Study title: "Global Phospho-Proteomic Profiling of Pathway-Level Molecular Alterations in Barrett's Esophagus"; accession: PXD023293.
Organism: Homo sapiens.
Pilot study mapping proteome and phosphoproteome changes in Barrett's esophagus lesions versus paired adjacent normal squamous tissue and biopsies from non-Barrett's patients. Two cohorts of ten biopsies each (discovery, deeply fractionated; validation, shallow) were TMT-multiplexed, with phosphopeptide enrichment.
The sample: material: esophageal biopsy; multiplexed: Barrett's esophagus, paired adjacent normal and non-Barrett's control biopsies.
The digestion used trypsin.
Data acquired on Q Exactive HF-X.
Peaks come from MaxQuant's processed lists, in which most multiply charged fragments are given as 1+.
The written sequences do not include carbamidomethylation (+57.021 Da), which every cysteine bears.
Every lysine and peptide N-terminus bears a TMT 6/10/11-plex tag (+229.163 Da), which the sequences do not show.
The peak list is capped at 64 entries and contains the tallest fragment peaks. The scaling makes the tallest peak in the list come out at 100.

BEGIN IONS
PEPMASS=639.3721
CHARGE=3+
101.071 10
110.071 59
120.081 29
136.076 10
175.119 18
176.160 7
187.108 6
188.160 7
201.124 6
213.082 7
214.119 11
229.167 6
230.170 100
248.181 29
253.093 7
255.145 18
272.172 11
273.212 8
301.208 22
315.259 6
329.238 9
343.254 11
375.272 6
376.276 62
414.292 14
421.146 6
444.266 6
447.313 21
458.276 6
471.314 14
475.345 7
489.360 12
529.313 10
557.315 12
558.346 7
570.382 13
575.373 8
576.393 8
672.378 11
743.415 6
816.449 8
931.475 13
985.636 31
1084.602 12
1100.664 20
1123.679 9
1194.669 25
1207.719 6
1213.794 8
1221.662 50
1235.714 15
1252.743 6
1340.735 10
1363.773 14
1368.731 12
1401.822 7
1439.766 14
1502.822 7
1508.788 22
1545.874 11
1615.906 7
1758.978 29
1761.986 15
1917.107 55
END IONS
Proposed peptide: ALGVMDDLKSGVPR
Reliability: high, 99%
Mods: only the fixed ones; Molecular formula: C78[13C]8H148N20[15N]2O24S; Theoretical neutral mass: 1915.0967 Da; Matched intensity: 31%; Taxon: Homo sapiens; Order taken from the database: M5-D6, L8-K9, S10-G11
Identified fragments: 175.119 [y1] | 230.170 [whole tag] | 255.145 [y2-NH3] | 272.172 [y2] | 273.212 [a1] | 301.208 [b1] | 414.292 [b2] | 471.314 [b3] | 570.382 [b4] | 816.449 [b6] | 931.475 [b7] | 985.636 [y7] | 1100.664 [y8] | 1401.822 [b9] | 1502.822 [y12] | 1545.874 [b11] | 1615.906 [y13]